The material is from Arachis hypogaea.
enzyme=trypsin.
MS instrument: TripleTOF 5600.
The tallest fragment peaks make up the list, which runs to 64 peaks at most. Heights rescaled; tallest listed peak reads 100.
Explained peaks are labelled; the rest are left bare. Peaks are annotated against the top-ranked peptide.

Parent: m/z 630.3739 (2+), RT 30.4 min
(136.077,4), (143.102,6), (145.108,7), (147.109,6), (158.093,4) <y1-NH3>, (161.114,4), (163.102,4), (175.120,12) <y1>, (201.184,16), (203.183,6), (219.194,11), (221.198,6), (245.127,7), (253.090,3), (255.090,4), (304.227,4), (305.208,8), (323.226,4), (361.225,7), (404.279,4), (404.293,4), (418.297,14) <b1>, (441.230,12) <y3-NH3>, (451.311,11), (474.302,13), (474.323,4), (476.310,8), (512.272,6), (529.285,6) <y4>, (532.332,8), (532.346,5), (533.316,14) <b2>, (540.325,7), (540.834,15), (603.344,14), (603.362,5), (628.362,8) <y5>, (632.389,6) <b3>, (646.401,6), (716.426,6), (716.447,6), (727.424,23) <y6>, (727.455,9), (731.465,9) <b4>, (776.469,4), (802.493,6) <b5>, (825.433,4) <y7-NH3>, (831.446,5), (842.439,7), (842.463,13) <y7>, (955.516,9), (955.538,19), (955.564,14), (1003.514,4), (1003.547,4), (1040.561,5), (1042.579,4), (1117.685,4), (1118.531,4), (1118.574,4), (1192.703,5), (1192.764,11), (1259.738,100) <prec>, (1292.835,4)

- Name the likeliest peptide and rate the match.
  {"[+304.2054]-LN[+0.9840]VVAPWR": "confident, 99%"}